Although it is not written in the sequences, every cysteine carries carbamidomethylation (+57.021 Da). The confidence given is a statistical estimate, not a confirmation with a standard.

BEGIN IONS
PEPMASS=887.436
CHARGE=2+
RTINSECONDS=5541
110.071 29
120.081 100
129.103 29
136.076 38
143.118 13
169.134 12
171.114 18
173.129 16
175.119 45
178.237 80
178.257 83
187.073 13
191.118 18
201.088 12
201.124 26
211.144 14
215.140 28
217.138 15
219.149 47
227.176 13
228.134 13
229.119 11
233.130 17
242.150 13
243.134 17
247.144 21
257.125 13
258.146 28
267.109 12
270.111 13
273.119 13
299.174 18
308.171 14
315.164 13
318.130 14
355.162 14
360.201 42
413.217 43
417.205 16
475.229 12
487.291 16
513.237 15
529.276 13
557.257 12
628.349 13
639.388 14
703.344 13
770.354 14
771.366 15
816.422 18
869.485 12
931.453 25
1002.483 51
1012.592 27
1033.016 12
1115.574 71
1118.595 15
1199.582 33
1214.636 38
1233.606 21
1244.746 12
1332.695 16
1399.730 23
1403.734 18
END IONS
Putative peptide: DATSGQVLADLVEDGQR
Confidence in the match: very strong
Calculated monoisotopic mass: 1772.8541 Da | Precursor neutral mass: 1772.857 Da
Annotated peaks:
m/z 175.119: y1
m/z 187.073: b2
m/z 270.111: b3-H2O
m/z 273.119: int. SGQ
m/z 360.201: y3
m/z 475.229: y4
m/z 703.344: y6
m/z 816.422: y7
m/z 931.453: y8
m/z 1002.483: y9
m/z 1115.574: y10
m/z 1214.636: y11
m/z 1399.730: y13

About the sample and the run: The sample derives from Moorella thermoacetica ATCC 39073. Sample details: strain: ATCC 39073. Protein cleavage by trypsin. Instrument: Orbitrap Fusion Lumos (fragmentation by HCD).